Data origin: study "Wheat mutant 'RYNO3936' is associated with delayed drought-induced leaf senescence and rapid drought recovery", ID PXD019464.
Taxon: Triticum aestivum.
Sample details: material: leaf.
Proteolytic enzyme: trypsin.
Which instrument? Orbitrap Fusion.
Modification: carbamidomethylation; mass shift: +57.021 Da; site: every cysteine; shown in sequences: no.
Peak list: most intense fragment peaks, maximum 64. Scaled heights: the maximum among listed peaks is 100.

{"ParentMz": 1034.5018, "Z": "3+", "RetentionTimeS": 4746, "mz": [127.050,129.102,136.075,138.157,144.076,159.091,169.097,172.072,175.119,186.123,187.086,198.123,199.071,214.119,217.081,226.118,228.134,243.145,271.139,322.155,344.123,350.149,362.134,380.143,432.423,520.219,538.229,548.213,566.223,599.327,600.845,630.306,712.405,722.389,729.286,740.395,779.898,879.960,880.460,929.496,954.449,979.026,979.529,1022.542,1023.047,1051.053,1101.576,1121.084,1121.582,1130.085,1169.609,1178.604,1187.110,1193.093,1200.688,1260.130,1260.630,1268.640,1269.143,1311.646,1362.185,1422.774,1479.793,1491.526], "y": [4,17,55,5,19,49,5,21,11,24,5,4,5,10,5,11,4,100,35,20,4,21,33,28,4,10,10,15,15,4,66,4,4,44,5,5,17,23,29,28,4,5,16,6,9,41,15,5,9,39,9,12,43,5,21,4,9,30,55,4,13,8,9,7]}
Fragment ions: y1 +R at 175.119 | y10 at 1200.688 | y10^2+ at 600.845 | y12^2+ +QD at 722.389 | y13^2+ +D at 779.898 | y15^2+ +TV at 879.960 | y16^2+ +V at 929.496 | y17^2+ +V at 979.026 | y18^2+ +S at 1022.542 | y19^2+ +G at 1051.053 | y20^2+ +T at 1101.576 | y21^2+ +G at 1130.085 | y22^2+ +N at 1187.110 | y23^2+ +Y at 1268.640 | b2 +ES at 217.081 | b3 +Y at 380.143 | b4 +W at 566.223 | b5 +Y at 729.286 | y21-H2O^2+ at 1121.084 | y21-NH3^2+ at 1121.582 | y22-NH3^2+ at 1178.604 | y23-NH3^2+ at 1260.130 | b2-H2O at 199.071 | b3-H2O at 362.134 | b4-H2O at 548.213 | a4 at 538.229 | internal NG-CO at 144.076 | internal NG at 172.072 | internal YW-CO at 322.155 | internal YW at 350.149 | immonium Y at 136.075 | immonium W at 159.091 | y15^2+ M+1 at 880.460 | y18^2+ M+1 at 1023.047 | y23-NH3^2+ M+1 at 1260.630 | y23^2+ M+1 at 1269.143
Interpretation: ESYWYNGTGSVVTVDQDPNTRYPVVVR
Confidence: almost certain, 99%
Next best: nothing close
Modifications: none
Calculated monoisotopic mass: 3100.4890 Da
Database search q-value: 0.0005